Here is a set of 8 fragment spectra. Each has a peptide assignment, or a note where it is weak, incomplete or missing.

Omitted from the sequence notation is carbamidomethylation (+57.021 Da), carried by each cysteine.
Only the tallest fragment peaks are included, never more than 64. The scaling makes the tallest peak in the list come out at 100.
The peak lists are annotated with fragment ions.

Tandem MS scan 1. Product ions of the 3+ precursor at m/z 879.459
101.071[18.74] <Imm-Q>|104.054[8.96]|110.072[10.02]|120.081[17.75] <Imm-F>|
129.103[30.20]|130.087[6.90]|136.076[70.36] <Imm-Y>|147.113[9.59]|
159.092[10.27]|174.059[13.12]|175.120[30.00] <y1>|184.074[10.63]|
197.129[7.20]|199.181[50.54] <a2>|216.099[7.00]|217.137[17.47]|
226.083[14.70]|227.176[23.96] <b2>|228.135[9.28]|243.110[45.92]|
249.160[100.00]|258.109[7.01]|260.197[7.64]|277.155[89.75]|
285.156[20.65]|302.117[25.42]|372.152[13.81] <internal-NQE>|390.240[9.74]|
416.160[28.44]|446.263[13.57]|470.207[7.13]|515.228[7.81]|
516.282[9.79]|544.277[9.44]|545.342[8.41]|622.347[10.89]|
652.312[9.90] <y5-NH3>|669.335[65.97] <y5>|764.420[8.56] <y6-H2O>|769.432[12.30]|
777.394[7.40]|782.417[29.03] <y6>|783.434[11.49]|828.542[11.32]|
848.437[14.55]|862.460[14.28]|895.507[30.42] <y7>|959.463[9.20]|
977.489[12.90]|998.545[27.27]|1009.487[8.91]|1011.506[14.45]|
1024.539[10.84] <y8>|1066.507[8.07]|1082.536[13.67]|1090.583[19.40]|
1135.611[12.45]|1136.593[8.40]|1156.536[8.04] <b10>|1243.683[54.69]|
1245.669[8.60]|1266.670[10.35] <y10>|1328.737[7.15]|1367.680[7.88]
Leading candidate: IIANQEEKDDLVNQEILPFSYR isolated at M+2 [0.85]
Modifications: none; Theoretical neutral mass: 2633.3337 Da; Neutral mass: 2635.355 Da (M+2 peak)

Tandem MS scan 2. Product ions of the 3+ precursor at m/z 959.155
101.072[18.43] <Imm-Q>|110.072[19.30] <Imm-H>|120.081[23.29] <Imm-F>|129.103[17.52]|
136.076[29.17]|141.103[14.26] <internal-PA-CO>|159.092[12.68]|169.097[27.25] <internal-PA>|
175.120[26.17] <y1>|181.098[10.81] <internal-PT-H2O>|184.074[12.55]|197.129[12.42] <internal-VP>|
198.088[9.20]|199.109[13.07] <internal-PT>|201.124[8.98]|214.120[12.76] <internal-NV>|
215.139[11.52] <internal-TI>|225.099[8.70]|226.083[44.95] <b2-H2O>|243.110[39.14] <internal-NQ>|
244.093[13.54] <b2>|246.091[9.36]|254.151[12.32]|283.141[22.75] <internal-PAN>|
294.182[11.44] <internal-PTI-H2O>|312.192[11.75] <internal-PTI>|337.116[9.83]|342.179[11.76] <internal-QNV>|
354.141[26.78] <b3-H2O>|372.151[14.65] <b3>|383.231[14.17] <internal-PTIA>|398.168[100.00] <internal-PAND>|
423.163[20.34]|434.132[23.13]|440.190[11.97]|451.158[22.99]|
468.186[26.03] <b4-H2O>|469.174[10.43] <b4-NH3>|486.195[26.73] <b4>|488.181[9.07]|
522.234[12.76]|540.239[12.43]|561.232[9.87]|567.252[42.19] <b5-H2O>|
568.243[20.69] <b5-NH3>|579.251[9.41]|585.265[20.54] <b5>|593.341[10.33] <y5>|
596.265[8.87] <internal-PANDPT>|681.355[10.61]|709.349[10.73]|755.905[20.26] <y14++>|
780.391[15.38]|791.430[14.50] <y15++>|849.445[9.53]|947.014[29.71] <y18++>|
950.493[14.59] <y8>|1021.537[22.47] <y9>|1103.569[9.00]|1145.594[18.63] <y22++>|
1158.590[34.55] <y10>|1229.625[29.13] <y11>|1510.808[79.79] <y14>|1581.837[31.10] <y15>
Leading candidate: ENQNVPANDPTIAPAIAHAEEVASFLR isolated at M+1 [0.99]
Modifications: none; Theoretical neutral mass: 2873.4308 Da; From protein: Mitochondrial zinc maintenance protein 1, mitochondrial (mzm1, Q9P3Q9); Species: Neurospora crassa; Neutral mass: 2874.443 Da (M+1 peak)

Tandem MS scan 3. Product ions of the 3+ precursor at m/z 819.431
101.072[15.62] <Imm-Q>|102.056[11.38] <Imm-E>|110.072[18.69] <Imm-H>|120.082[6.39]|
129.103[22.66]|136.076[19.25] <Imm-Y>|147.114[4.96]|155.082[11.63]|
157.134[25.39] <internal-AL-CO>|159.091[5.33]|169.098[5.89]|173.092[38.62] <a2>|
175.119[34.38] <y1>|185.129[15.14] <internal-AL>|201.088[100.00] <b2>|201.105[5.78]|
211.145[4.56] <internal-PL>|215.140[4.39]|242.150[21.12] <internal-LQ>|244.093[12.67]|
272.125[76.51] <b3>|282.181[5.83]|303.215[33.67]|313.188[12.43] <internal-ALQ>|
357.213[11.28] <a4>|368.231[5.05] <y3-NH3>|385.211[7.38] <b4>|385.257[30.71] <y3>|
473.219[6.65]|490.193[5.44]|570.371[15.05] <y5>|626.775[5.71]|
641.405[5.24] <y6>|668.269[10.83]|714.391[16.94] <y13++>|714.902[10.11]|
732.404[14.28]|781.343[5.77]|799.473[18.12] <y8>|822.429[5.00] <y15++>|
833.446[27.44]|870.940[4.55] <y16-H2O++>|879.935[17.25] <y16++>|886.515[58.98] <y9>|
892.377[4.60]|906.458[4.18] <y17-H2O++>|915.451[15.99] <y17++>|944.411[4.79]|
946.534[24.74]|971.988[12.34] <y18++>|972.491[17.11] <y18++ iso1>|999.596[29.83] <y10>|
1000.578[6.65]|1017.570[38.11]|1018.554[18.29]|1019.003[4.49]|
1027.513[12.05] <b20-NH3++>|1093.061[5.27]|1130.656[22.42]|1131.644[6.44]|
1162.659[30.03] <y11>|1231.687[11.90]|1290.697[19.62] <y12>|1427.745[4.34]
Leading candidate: AEALQLADTDHQYISGTAGKPLR isolated at M+1 [0.95]
Modifications: none; Theoretical neutral mass: 2454.2503 Da; From protein: DNA-directed RNA polymerase subunit (NCU01638, F5HFM2); Species: Neurospora crassa; Neutral mass: 2455.271 Da (M+1 peak)

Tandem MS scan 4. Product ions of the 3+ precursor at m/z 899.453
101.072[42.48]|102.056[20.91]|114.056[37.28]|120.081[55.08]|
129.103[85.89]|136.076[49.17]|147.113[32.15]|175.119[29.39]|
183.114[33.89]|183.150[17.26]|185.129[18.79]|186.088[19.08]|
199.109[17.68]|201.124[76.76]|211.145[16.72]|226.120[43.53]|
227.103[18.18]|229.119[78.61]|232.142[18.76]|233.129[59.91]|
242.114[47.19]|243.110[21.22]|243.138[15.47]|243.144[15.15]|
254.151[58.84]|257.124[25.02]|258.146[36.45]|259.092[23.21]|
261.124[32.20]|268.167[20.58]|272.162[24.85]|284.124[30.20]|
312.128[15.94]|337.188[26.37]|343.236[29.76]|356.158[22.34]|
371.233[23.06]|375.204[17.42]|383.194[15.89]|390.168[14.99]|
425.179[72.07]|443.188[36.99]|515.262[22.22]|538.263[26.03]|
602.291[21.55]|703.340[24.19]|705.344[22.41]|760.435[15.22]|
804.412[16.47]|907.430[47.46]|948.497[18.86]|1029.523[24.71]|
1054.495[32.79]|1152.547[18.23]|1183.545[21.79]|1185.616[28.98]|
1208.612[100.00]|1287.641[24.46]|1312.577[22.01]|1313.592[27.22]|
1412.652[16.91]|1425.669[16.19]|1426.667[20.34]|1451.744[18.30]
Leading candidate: not identified
Neutral mass: 2695.337 Da

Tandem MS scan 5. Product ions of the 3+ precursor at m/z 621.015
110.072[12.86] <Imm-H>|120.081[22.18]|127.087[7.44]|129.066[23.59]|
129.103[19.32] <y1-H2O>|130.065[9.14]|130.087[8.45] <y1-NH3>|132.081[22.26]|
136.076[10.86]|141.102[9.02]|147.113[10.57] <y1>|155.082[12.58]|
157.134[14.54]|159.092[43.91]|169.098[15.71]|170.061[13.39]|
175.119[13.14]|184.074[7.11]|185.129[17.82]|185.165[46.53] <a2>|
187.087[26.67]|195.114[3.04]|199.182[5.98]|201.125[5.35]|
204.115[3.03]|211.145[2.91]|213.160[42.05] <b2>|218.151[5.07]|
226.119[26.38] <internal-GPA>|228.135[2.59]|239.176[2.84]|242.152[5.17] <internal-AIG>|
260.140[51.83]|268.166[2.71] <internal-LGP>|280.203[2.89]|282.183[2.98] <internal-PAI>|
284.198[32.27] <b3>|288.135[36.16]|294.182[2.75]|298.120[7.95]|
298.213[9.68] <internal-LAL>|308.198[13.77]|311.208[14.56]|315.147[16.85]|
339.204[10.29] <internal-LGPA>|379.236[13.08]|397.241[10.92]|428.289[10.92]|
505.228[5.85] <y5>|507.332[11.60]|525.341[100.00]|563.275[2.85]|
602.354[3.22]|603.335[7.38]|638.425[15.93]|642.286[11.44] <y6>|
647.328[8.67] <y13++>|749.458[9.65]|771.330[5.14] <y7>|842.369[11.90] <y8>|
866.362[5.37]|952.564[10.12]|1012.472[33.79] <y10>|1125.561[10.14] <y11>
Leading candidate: VLALLGPAIGLAEHGDADK isolated at M+1 [0.98]
Modifications: none; Theoretical neutral mass: 1859.0153 Da; From protein: Oxysterol binding protein (NCU08578, Q7S021); Species: Neurospora crassa; Neutral mass: 1860.023 Da (M+1 peak)

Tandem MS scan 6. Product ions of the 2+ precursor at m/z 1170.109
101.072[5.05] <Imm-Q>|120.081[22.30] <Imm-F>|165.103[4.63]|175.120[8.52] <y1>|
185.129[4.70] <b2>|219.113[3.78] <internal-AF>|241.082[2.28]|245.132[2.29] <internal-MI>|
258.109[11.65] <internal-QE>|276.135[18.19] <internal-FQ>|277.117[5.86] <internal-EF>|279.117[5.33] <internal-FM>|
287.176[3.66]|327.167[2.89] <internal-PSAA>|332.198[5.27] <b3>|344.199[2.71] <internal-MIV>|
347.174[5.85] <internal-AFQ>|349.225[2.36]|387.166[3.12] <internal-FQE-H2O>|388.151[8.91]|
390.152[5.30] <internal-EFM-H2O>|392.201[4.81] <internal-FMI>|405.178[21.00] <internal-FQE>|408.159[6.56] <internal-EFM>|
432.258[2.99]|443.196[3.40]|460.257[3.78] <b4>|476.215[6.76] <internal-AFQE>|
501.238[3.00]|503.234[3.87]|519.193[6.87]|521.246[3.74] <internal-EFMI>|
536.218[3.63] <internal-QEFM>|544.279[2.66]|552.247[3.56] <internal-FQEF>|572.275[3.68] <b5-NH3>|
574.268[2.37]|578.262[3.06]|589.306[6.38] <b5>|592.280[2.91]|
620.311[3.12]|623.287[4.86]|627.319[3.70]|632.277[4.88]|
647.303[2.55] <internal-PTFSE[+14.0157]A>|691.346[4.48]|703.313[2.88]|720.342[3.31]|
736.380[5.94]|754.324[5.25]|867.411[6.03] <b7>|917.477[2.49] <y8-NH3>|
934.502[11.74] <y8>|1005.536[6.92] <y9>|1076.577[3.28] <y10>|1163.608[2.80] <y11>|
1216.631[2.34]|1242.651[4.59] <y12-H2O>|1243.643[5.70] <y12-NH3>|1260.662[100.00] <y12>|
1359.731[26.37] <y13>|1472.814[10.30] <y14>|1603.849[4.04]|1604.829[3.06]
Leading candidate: LAFQEFMIVPSAAPTFSE[+14.0157]ALR [0.80]
Neutral mass: 2338.203 Da

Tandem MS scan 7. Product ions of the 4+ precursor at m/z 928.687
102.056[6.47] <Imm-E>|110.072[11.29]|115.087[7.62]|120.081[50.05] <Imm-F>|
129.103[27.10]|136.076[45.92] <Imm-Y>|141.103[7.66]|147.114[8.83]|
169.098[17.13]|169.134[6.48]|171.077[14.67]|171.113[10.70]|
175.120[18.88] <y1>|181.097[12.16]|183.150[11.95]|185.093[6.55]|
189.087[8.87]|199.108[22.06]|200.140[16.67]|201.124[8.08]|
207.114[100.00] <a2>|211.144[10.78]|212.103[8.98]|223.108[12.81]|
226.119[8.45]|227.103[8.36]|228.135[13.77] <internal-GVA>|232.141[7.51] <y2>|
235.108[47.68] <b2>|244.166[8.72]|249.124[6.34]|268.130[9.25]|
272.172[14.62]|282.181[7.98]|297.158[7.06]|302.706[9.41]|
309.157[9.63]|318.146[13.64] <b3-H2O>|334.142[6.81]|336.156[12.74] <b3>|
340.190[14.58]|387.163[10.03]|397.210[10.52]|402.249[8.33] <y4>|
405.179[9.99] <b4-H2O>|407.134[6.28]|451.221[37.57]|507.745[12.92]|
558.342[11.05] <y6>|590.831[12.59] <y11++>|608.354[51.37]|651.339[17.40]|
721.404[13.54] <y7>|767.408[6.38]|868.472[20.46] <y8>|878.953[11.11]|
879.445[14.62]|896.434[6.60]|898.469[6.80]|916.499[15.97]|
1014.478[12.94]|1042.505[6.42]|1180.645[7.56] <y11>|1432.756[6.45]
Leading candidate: SFTSYEDASAFAAGRPVASATSTSS[+79.9663]PSKFYGVAVGR isolated at M+2 [0.20]; or SFTSYEDAS[+79.9663]AFAAGRPVASATSTSSPSKFYGVAVGR isolated at M+2 [0.15]; or SFTSYEDASAFAAGRPVAS[+79.9663]ATSTSSPSKFYGVAVGR isolated at M+2 [0.10]; or SFTSYEDASAFAAGRPVASATS[+79.9663]TSSPSKFYGVAVGR isolated at M+2 [0.10]
Positional isomers that this scan does not fully resolve.
Neutral mass: 3710.719 Da (M+2 peak)

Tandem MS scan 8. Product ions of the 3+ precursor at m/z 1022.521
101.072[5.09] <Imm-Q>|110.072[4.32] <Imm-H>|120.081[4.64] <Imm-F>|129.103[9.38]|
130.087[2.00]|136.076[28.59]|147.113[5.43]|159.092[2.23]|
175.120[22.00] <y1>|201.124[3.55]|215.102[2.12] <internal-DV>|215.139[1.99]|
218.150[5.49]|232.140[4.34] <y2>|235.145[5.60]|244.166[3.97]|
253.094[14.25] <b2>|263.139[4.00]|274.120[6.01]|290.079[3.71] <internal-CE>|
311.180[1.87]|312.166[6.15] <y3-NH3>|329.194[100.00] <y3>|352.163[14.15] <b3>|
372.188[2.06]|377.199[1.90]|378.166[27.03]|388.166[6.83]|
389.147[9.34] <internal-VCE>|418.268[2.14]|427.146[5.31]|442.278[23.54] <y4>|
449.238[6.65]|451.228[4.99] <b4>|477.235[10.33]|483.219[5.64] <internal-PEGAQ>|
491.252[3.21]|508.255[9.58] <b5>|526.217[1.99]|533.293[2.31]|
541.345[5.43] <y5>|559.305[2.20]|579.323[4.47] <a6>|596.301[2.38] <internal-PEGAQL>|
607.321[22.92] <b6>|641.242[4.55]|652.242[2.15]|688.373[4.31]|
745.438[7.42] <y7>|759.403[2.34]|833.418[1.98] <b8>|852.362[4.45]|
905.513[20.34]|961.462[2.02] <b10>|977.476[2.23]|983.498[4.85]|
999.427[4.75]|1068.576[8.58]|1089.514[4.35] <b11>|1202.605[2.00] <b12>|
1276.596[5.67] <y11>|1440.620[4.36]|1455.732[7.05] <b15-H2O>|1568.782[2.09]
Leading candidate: DHVVGVPEGAQLLASTDVCENQGFVIPGR isolated at M+1 [0.90]
Modifications: only the fixed ones; Theoretical neutral mass: 3063.5084 Da; From protein: GMP synthase (NCU06311, Q7SAC0); Species: Neurospora crassa; Neutral mass: 3064.541 Da (M+1 peak)

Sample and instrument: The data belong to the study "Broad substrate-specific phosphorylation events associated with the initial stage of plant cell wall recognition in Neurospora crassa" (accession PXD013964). The sample is from Neurospora crassa. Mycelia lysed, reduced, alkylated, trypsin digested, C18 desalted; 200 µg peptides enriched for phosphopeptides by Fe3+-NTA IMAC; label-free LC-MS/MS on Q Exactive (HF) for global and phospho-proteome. Digest: trypsin.